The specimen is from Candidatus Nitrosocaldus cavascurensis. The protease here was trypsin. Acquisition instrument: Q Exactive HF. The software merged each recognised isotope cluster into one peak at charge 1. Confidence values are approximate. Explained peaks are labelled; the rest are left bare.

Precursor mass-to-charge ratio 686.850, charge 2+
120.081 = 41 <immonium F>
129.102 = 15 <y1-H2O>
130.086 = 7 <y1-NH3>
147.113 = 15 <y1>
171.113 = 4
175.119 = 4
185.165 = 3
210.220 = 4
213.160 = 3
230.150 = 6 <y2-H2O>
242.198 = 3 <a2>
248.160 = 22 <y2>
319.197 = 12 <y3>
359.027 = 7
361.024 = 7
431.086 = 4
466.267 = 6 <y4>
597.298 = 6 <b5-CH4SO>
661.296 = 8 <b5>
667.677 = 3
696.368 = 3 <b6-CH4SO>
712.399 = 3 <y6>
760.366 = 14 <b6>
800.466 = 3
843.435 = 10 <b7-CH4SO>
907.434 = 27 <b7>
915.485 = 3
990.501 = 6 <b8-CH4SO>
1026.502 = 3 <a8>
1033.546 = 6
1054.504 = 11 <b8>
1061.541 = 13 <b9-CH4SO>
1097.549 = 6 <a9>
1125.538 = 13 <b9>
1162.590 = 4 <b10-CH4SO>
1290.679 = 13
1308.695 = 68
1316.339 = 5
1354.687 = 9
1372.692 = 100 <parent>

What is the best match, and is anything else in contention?
RIM[Oxidation]EDVFFATK, 99%

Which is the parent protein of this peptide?
Putative radical SAM domain protein (NCAV_1276, A0A2K5AS20), residues 55 to 65.

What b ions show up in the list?
b5, b6, b7, b8 and b9.

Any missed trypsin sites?
After R1; 1 in total.

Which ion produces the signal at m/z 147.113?
Identity of m/z 147.113: y1 - the last residue (K), charge 1+.